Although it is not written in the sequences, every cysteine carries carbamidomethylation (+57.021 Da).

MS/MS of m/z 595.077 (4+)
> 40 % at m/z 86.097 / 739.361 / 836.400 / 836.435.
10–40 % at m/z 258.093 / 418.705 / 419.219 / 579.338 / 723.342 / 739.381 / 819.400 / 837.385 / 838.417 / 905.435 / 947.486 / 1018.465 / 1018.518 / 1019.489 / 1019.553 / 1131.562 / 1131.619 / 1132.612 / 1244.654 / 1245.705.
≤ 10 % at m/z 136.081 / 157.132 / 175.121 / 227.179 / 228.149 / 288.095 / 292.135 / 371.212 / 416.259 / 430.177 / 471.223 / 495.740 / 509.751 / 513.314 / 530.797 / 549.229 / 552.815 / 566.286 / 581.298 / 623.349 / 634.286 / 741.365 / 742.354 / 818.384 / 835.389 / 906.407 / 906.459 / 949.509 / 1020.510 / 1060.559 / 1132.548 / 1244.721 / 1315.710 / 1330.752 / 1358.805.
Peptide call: LASADHFYLLLLAIPCYQLR
How sure: 99%
Other possibilities: none
Modifications: only the fixed ones
Chemical formula: C112H173N27O28S
Explained intensity: 43%
Bond coverage: 11 of 19
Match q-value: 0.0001
Measured neutral mass: 2376.279 Da
Residues the ladder does not order: A2-F7, Y8-L9, C16-Y17, Q18-L19
Assigned peaks:
m/z 86.097: imm(L/I)
m/z 157.132: a2
m/z 175.121: y1
m/z 416.259: y3
m/z 418.705: y6++
m/z 509.751: b9++
m/z 566.286: b10++
m/z 739.361: y5
m/z 742.354: b7
m/z 836.400: y6
m/z 949.509: y7
m/z 1018.518: b9
m/z 1020.510: y8
m/z 1131.562: b10
m/z 1132.612: y19++
m/z 1244.654: b11

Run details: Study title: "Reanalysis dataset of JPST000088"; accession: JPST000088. Sample organism: Homo sapiens. The enzyme used for digestion was trypsin. MS instrument: TripleTOF 5600.